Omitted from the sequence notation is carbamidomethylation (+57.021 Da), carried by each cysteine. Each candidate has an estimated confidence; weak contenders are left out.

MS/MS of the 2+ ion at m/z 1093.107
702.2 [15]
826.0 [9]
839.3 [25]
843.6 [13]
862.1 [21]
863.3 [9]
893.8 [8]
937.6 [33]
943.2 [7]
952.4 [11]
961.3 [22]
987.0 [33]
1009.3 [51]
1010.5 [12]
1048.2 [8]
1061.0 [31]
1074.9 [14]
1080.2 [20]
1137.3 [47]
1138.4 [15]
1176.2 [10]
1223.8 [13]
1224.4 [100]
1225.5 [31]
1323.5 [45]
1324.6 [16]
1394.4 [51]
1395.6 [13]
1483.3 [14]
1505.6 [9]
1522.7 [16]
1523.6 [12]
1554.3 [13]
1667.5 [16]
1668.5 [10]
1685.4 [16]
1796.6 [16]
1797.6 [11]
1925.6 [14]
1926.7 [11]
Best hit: VIVSTYQAVSGAGLHALEELK
Match probability: 99%
PTMs: none
Chemical formula: C98H161N25O31
Matched intensity: 88%
Neutral mass: 2184.199 Da
Fragment annotation: 702.2 y6 | 839.3 y7 | 952.4 y8 | 1009.3 y9 | 1080.2 y10 | 1137.3 y11 | 1224.4 y12 | 1323.5 y13 | 1394.4 y14 | 1522.7 y15 | 1685.4 y16 | 843.6 y16++ | 893.8 y17++ | 937.6 y18++ | 987.0 y19++ | 862.1 b8 | 961.3 b9 | 1048.2 b10 | 1176.2 b12 | 1483.3 b15 | 1796.6 b18 | 1925.6 b19 | 1505.6 y15-NH3 | 943.2 b9-H2O | 1667.5 b17 or y16-H2O | 1010.5 y9 13C | 1138.4 y11 13C | 1225.5 y12 13C | 1324.6 y13 13C | 1395.6 y14 13C | 1523.6 y15 13C | 1797.6 b18 13C | 1926.7 b19 13C

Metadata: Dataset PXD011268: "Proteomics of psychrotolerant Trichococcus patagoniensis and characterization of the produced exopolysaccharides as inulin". Material from Trichococcus patagoniensis was analysed. Sample details: strain: DSM 18806T; material: cells; treatment: growth at 0 °C; extract: French press lysate, in-gel tryptic digest; fraction: gel slice c. Digestion of the proteins employed trypsin. Acquired on LTQ Orbitrap with CID. Low-resolution MS/MS; allow 0.5 m/z on fragment masses.